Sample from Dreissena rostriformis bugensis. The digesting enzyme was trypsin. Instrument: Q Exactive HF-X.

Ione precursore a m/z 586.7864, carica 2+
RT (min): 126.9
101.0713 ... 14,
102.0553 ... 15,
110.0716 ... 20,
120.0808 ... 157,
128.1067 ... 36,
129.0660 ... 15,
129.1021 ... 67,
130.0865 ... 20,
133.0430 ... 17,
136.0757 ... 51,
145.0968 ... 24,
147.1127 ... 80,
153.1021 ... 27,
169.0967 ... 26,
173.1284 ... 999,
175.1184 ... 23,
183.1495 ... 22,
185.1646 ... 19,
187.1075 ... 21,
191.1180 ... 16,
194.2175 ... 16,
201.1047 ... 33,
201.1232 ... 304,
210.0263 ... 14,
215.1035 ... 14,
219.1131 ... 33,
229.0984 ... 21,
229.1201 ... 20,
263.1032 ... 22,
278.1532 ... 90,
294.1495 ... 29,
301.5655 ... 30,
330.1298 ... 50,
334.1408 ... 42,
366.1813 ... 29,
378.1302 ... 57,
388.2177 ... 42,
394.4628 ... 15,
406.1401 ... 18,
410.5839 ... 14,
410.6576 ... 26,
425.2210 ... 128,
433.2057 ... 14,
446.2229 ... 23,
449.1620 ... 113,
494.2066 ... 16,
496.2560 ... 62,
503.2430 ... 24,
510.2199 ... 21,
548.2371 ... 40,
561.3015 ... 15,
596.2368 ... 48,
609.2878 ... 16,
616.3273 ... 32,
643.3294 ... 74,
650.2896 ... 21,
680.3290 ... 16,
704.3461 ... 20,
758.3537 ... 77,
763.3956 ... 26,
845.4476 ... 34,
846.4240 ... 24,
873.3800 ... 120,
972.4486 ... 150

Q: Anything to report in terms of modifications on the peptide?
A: No.

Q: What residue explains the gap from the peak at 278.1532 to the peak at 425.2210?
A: Spacing 147.0678 -> phenylalanine (F), residue mass 147.0684.

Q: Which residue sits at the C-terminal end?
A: K, that is, lysine.

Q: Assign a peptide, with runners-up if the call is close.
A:
#1 SIVDDFAFMK (0.99)

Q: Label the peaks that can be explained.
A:
- 120.0808: F immonium
- 129.1021: y1-H2O
- 130.0865: y1-NH3
- 147.1127: y1
- 173.1284: a2
- 187.1075: internal VD-CO
- 191.1180: internal FA-CO
- 201.1232: b2
- 215.1035: internal VD
- 219.1131: internal FA
- 263.1032: internal DF
- 278.1532: y2
- 330.1298: internal VDD
- 334.1408: internal DFA
- 366.1813: internal FAF
- 378.1302: internal DDF
- 425.2210: y3
- 496.2560: y4
- 643.3294: y5
- 758.3537: y6
- 873.3800: y7
- 972.4486: y8